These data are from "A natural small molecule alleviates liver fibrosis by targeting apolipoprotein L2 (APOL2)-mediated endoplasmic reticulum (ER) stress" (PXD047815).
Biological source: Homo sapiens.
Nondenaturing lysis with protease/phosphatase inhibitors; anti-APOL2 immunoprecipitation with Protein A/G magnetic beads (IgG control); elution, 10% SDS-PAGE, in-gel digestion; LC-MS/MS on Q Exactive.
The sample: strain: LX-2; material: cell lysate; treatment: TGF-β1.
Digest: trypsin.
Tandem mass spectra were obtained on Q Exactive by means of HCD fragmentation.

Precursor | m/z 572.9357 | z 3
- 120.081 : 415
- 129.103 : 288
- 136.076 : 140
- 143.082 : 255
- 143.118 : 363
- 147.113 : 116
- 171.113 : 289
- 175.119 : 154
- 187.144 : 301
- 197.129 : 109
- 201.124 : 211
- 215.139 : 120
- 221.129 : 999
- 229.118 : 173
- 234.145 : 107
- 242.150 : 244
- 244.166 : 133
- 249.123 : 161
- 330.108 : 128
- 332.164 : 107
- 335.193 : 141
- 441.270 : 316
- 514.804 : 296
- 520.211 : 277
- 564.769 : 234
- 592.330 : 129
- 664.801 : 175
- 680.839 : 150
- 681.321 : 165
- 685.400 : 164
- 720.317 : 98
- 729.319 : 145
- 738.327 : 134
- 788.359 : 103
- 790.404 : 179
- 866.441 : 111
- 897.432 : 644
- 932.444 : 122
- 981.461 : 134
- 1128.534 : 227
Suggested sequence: AAVEW[Dioxidation]FDGKDFQGSK, 90%
Modified residues: dioxidation on W5 | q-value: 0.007 | Species: Homo sapiens | Order taken from the database: E4-W5, G8-K9, D10-G13
Annotated peaks:
- 120.081 : 415 Imm-F
- 129.103 : 288 y1-H2O
- 136.076 : 140 ?
- 143.082 : 255 b2
- 143.118 : 363 ?
- 147.113 : 116 y1
- 171.113 : 289 ?
- 175.119 : 154 ?
- 187.144 : 301 ?
- 197.129 : 109 ?
- 201.124 : 211 ?
- 215.139 : 120 ?
- 221.129 : 999 ?
- 229.118 : 173 ?
- 234.145 : 107 y2
- 242.150 : 244 b3
- 244.166 : 133 ?
- 249.123 : 161 ?
- 330.108 : 128 ?
- 332.164 : 107 ?
- 335.193 : 141 ?
- 441.270 : 316 ?
- 514.804 : 296 ?
- 520.211 : 277 ?
- 564.769 : 234 y10++
- 592.330 : 129 ?
- 664.801 : 175 y11-H2O++
- 680.839 : 150 ?
- 681.321 : 165 y6
- 685.400 : 164 ?
- 720.317 : 98 ?
- 729.319 : 145 y12-H2O++
- 738.327 : 134 y12++
- 788.359 : 103 ?
- 790.404 : 179 ?
- 866.441 : 111 y8
- 897.432 : 644 ?
- 932.444 : 122 ?
- 981.461 : 134 y9
- 1128.534 : 227 y10